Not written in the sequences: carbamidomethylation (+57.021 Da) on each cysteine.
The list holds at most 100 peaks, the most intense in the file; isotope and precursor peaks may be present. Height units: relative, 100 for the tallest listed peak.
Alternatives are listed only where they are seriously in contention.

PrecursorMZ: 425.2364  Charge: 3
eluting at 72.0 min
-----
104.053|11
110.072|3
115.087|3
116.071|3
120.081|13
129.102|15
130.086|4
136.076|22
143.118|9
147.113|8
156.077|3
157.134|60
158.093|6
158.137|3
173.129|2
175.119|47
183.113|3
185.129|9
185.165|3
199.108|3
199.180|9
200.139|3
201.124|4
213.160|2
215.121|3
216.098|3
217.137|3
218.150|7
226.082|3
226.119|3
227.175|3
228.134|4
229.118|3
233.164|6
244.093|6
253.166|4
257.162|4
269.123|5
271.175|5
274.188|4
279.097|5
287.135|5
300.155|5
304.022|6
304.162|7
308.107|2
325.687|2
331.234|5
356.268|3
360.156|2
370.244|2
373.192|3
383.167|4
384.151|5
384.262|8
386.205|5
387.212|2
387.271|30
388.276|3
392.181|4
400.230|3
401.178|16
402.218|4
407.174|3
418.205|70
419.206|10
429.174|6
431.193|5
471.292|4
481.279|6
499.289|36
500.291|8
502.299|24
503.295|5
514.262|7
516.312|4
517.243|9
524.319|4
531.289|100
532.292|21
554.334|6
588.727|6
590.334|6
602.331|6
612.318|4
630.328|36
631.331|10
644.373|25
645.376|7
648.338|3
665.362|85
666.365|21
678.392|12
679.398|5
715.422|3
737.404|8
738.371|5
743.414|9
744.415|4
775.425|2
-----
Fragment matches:
y1+	175.119
y2+	304.162
y3+	418.205
y4+	531.289
y5+	644.373
b2+	200.139
b3+	271.175
b4+	384.262
b5+	499.289
b6+	630.328
b7+	743.414
y1-NH3+	158.093
y2-NH3+	287.135
y3-NH3+	401.178
y4-NH3+	514.262
b2-NH3+	183.113
b3-H2O+	253.166
b5-H2O+	481.279
b6-H2O+	612.318
a4+	356.268
a5+	471.292
a6+	602.331
a7+	715.422
int. AI-CO	157.134
int. AI	185.129
int. LI-CO	199.180
int. ID-CO	201.124
int. NE-CO	216.098
int. NE-H2O	226.082
int. LI	227.175
int. IN	228.134
int. ID	229.118
int. NE	244.093
int. AID	300.155
int. AIDM	431.193
immonium M	104.053
int. AI-CO isotope	158.137
y3+ isotope	419.206
b5+ isotope	500.291
y4+ isotope	532.292
b6+ isotope	631.331
y5+ isotope	645.376
b7+ isotope	744.415
Best match: KAAIDMLINER (confident)
Mods: none | Elemental formula: C54H96N16O17S | Monoisotopic mass: 1272.6860 Da | Mass error: +1.1 ppm | Share of listed intensity explained: 58% | Bonds covered: 9 of 10 | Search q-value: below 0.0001 | Protein: SurA N-terminal domain protein (HCBAA847_0159, A0AAI8MLA8) | Protein positions: 49-59 | Organism: Helicobacter cinaedi

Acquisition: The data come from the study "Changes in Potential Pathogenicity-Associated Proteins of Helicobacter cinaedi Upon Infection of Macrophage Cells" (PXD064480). The analysed material came from Helicobacter cinaedi CCUG 18818 = ATCC BAA-847. Conditions of this sample: strain: ATCC BAA-847. Proteins were proteolysed with trypsin. Measurements were performed with Q Exactive HF as the instrument.